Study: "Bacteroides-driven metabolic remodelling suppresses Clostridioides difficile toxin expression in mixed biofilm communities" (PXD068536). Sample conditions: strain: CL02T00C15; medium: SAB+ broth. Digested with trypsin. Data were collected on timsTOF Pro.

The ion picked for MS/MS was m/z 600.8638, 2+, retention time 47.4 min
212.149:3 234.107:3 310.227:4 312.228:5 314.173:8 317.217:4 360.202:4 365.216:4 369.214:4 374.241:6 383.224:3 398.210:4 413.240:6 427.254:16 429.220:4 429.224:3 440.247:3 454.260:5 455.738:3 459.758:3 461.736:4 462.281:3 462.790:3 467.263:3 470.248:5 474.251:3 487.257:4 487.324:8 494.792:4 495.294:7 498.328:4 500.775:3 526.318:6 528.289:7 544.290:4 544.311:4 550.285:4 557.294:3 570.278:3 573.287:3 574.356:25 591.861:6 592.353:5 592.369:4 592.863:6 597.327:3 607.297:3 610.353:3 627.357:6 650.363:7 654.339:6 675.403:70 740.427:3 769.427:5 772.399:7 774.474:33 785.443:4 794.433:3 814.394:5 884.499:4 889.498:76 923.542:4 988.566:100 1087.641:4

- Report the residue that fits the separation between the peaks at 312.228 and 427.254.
  Measured gap 115.026 versus residue mass 115.027: a match to aspartate (D).

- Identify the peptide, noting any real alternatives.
  LVVDVTSLGLGK (very high, 99%)

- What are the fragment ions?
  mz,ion
312.228,b3
314.173,internal VVD
317.217,y3
374.241,y4
413.240,internal VVDV
427.254,b4
487.324,y5
494.792,y10++
498.328,a5
526.318,b5
544.311,y11++
574.356,y6
591.861,precursor-H2O++
592.353,precursor-NH3++
675.403,y7
774.474,y8
884.499,b9
889.498,y9
988.566,y10
1087.641,y11

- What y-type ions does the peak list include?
  y3, y4, y5, y6, y7, y8, y9, y10 and y11.

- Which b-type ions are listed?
  b3, b4, b5 and b9.

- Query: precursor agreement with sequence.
  Since the calculated m/z is 600.8635, the error works out to +0.4 ppm.

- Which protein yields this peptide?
  Large ribosomal subunit protein bL25 (rplY, A0A5C6KAJ2), residues 147 to 158.